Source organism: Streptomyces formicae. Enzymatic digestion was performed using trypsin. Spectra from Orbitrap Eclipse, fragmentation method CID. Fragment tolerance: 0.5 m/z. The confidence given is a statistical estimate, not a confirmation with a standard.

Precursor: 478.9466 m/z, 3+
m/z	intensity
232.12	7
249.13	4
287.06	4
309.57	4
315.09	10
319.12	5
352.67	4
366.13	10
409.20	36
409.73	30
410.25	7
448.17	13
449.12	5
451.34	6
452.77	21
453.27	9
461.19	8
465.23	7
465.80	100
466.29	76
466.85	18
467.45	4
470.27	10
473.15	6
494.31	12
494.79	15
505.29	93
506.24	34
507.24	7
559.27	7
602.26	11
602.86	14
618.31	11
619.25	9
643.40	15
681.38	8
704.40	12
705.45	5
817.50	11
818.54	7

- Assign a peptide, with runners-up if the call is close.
  (tmtpro)-ALGSALLGESGR
Posterior probability: 99%

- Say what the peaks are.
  [(232.12, "y2"), (309.57, "y6(2+)"), (319.12, "y3"), (366.13, "y7(2+)"), (409.20, "b6(2+)"), (448.17, "y4"), (449.12, "y4 M+1"), (465.80, "b7(2+)"), (494.79, "b8(2+)"), (505.29, "y5"), (506.24, "y5 M+1"), (602.26, "b10(2+)"), (618.31, "y6"), (704.40, "b5"), (705.45, "b5 M+1"), (817.50, "b6")]